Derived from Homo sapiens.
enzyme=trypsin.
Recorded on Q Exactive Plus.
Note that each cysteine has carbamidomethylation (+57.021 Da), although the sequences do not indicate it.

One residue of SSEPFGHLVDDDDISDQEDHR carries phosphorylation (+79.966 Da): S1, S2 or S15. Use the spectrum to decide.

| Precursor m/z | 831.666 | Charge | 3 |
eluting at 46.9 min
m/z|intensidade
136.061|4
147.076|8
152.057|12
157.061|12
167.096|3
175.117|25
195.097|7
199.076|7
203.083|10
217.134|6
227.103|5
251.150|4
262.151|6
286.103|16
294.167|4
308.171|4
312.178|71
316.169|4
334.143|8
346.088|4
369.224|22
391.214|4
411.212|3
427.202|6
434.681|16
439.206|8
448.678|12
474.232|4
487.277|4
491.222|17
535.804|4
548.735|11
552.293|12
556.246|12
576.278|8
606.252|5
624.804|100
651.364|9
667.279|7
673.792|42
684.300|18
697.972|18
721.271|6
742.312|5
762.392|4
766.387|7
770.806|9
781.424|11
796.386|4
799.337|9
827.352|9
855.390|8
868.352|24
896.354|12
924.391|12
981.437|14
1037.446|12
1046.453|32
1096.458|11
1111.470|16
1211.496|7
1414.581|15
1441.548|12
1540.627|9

The ion evidence from b(7) at 742.312, b(8) at 855.390 and b(13) at 1414.581 matches a modified S15 and not a modification on S2. Evidence: b(7) at 742.312, b(8) at 855.390 and b(13) at 1414.581. Fits S15. Does not fit S1. Site: S15. Peptide: SSEPFGHLVDDDDIS[+79.9663]DQEDHR.

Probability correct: 99%
Labelled peaks:
y(2): 312.178
y(18)-H3PO4^2: 1046.453
y(1): 175.117
y(7)-H3PO4: 868.352
y(5): 684.300
y(8)-H3PO4^2: 491.222
b(3)-H2O: 286.103
y(7)-H3PO4^2: 434.681
b(13): 1414.581
y(8)-H3PO4: 981.437
y(4): 556.246
y(12)-H3PO4: 1441.548
internal PFGHL: 552.293
b(2)-H2O: 157.061
y(16)-H3PO4^2: 924.391
b(16)-H2O^2: 896.354
y(9)-H3PO4: 1096.458
y(9)-H3PO4^2: 548.735
y(6): 799.337
y(14)-H3PO4^2: 827.352
y(13)-H3PO4: 1540.627
y(13)-H3PO4^2: 770.806
b(8): 855.390
a(2): 147.076
y(5)-NH3^2: 334.143
internal PFGH: 439.206
y(10)-H3PO4: 1211.496
y(5)-NH3: 667.279
y(12)-H3PO4^2: 721.271
y(3): 427.202
b(7): 742.312
y(10)-H3PO4^2: 606.252
internal EP: 227.103
internal GHL: 308.171
internal DDD: 346.088
y(2)-H2O: 294.167
internal HL: 251.150